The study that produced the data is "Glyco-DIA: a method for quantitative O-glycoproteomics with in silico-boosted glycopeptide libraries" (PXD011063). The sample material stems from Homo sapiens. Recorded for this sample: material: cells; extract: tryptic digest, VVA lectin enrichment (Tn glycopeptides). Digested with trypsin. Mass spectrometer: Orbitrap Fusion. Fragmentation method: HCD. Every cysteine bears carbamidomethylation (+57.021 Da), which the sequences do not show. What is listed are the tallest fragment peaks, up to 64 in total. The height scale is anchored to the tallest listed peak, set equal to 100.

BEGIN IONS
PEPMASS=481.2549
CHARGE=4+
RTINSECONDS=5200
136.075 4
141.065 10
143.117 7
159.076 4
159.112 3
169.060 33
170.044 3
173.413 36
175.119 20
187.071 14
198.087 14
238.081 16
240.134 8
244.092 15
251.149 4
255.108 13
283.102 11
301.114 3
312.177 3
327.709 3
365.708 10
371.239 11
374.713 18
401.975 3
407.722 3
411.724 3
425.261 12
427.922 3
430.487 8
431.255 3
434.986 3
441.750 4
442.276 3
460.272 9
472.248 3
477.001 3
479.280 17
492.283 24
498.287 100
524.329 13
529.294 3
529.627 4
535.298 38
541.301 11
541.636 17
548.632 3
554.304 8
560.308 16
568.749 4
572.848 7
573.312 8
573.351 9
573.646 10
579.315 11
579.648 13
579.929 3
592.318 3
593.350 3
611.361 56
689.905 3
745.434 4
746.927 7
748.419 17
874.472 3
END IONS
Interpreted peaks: a2 at 159.076; b2-H2O at 169.060; y1 at 175.119; b2 at 187.071; b3 at 244.092; int. HL at 251.149; b4-H2O at 283.102; b4 at 301.114; y2 at 312.177; y6-H2O^2 at 365.708; y6^2 at 374.713; y3 at 425.261; y11^3 at 427.922; y7^2 at 431.255; y12^3 at 460.272; precursor-NH3^4 at 477.001; y13^3 at 479.280; y14^3 at 498.287; y4 at 524.329; y15^3 at 541.301; y15^3 13C at 541.636; y16^3 at 560.308; y10^2 at 572.848; y10^2 13C at 573.351; y17^3 at 579.315; y17^3 13C at 579.648; y5-H2O at 593.350; y5 at 611.361; y12^2 at 689.905; y14^2 at 746.927; y6 at 748.419
ID: EGGGEGGPHLAVLHSVLHR (prob. 99%)
Modified residues: none | Elemental formula: C83H132N28O25 | Theoretical neutral mass: 1920.9918 Da | Error: -0.7 ppm | Matched intensity: 63% | Bond coverage: 15 of 18 | Source protein: Integrator complex subunit 5 (INTS5, Q6P9B9) | Stretches of unproven order: E1-G2, L10-V12